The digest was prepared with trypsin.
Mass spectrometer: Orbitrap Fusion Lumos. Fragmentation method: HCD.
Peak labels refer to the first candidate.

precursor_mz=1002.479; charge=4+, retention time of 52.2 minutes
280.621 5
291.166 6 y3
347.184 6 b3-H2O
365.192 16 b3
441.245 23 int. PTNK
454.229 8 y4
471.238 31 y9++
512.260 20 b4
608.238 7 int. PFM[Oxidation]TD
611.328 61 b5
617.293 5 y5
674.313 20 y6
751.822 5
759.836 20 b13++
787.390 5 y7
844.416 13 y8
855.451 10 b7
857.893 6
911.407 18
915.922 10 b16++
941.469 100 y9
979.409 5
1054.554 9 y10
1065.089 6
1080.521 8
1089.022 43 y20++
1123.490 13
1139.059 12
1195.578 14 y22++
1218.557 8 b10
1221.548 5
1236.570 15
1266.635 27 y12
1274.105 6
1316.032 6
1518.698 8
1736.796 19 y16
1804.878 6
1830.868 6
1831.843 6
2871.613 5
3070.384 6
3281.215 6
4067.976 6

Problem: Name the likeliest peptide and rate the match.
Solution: NIHFVPFM[Oxidation]TDENGVNVPTNKPEEDPDIPGIGYYGSK, 99%

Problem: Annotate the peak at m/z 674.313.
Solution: The identity of the m/z 674.313 peak is y6: the last 6 residues (GYYGSK), charge 1+.

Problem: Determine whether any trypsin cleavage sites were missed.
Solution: There are none.